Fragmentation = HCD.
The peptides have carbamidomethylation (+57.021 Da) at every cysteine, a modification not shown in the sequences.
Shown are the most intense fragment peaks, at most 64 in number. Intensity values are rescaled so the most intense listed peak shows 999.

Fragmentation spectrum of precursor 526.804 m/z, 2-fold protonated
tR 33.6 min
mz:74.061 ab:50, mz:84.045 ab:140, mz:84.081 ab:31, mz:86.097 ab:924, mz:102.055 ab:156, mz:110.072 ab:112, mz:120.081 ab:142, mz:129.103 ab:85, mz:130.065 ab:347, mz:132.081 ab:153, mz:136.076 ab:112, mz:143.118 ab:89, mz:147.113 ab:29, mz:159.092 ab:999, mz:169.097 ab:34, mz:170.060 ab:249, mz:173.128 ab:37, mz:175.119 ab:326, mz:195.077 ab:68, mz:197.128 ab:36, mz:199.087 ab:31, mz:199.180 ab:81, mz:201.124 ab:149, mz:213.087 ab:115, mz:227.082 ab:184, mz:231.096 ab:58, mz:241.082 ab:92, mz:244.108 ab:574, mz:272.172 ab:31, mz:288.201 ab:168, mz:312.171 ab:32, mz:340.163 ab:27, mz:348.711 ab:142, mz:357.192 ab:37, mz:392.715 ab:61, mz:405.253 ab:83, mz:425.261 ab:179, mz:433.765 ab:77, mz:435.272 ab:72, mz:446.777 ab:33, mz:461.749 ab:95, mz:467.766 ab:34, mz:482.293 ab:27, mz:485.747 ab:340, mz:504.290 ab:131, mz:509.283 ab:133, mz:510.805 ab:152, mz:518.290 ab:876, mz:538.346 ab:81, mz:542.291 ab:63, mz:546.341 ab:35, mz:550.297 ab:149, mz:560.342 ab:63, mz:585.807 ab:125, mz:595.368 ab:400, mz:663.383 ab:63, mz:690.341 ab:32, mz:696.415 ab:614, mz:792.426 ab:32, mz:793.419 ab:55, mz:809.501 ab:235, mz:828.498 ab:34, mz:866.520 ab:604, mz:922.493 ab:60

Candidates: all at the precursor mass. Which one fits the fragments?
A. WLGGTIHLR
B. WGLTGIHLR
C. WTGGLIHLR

B, i.e. WGLTGIHLR.

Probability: 99%
Assigned peaks:
175.12,y1
288.20,y2
425.26,y3
538.35,y4
595.37,y5
696.42,y6
348.71,y6²⁺
809.50,y7
405.25,y7²⁺
866.52,y8
433.77,y8²⁺
244.11,b2
357.19,b3
518.29,prec-NH3²⁺
74.06,imm. T
86.10,imm. L/I
110.07,imm. H
159.09,imm. W